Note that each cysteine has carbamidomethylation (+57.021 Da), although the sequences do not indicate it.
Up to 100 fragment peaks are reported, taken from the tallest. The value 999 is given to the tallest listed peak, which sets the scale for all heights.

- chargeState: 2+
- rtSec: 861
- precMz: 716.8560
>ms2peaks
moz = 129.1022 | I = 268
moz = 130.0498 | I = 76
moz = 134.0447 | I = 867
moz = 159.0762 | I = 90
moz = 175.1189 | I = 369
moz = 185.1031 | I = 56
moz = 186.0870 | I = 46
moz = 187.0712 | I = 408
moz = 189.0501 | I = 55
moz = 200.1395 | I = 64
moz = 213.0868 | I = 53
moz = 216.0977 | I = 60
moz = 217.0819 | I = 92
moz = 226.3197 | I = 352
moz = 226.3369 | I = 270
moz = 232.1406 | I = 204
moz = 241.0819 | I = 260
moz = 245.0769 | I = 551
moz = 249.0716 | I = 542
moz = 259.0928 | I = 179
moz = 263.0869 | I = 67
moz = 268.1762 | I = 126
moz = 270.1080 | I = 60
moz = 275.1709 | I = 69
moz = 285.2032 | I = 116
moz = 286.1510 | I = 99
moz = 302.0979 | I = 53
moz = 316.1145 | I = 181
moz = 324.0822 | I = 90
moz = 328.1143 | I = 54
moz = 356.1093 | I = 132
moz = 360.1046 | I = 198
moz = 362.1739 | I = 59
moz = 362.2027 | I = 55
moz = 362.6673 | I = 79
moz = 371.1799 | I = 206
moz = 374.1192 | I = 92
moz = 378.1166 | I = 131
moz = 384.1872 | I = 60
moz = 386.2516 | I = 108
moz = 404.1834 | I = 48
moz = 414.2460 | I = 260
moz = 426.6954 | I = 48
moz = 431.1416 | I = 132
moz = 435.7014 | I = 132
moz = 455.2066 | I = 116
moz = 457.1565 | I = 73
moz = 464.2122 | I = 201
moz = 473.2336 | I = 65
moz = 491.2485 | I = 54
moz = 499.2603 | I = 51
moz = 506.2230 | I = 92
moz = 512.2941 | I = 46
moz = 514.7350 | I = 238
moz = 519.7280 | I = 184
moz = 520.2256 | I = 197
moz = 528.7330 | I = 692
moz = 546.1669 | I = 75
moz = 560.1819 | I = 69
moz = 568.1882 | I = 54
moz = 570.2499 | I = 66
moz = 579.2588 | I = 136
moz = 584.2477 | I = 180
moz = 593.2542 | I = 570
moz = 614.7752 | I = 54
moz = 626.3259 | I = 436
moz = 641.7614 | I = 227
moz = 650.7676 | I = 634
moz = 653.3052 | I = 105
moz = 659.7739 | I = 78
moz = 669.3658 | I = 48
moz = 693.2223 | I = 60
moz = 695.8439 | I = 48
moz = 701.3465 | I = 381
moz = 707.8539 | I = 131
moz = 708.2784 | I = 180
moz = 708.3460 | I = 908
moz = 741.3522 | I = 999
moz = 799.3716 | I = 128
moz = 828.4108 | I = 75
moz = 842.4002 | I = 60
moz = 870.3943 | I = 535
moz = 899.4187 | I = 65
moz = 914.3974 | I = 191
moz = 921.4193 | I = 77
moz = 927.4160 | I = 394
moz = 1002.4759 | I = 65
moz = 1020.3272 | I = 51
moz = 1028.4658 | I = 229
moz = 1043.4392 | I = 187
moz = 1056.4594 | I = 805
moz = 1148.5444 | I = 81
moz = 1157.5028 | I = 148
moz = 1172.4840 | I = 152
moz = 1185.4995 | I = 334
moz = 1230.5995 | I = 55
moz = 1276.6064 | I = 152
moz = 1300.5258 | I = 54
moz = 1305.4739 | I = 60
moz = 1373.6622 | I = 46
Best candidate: RQVQGMQSSQQR [90%]
Mods: none
Elemental formula: C55H97N23O20S
Monoisotopic mass: 1431.7001 Da
Share of listed intensity explained: 11%
Assignments: 175.1189 y1, 286.1510 y2-NH3, 512.2941 b4, 707.8539 p-H2O 2+, 708.3460 p-NH3 2+, 828.4108 b7, 921.4193 y8, 1002.4759 b9, 1148.5444 y10, 1276.6064 y11
Likely interfering peptide: KREPDDEGEEDD/2 at m/z 717.29, with 134.0447 y1, 249.0716 y2, 285.2032 b2, 378.1166 y3, 414.2460 b3, 626.3259 b5, 693.2223 y6, 741.3522 b6, 870.3943 b7, 927.4160 b8, 1020.3272 y9, 1056.4594 b9, 1185.4995 b10, 1300.5258 b11, 1305.4739 y11

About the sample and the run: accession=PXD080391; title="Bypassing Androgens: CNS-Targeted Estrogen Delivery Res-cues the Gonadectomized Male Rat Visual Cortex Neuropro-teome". This sample is of Rattus norvegicus origin. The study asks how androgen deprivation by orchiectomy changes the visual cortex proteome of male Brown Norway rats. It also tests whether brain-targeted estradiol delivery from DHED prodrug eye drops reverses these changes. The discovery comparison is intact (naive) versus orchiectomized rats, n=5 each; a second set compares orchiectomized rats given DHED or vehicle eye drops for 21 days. Experimental condition: strain: Brown Norway; material: visual cortex; treatment: orchiectomy. The peptides result from digestion with trypsin. Instrument of acquisition: Orbitrap Exploris 480.